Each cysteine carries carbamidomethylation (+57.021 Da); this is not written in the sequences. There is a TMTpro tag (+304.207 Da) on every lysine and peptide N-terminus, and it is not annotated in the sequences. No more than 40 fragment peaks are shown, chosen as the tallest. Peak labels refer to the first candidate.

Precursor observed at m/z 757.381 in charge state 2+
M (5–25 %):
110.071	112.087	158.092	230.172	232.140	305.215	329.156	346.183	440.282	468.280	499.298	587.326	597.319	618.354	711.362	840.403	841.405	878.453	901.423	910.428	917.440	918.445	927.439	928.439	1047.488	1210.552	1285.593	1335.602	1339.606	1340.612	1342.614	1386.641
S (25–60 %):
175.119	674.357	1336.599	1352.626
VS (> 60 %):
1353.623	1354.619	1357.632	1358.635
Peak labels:
112.087  imm R-17
158.092  y1-17
175.119  y1
232.140  y2
305.215  whole tag
329.156  y3-17
346.183  y3
440.282  a1
468.280  b1
587.326  y5
597.319  b2
674.357  y6
711.362  b3
840.403  b4
917.440  y8
927.439  b5
Sequences that fit:
* YENESLQNGR - 99%
PTMs: only the fixed ones; Molecular formula: C57[13C]7H101N17[15N]2O23; Theoretical neutral mass: 1512.7493 Da; Matched intensity: 22%; Cleavages seen: 8 of 9; Source protein: Proliferation marker protein Ki-67 (MKI67, P46013); Location: 97-106; Organism: Homo sapiens; Measured neutral mass: 1512.747 Da

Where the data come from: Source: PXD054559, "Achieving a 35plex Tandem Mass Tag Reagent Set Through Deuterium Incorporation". The sample was sourced from Homo sapiens. Protease for the digest: trypsin. Fragmentation by HCD.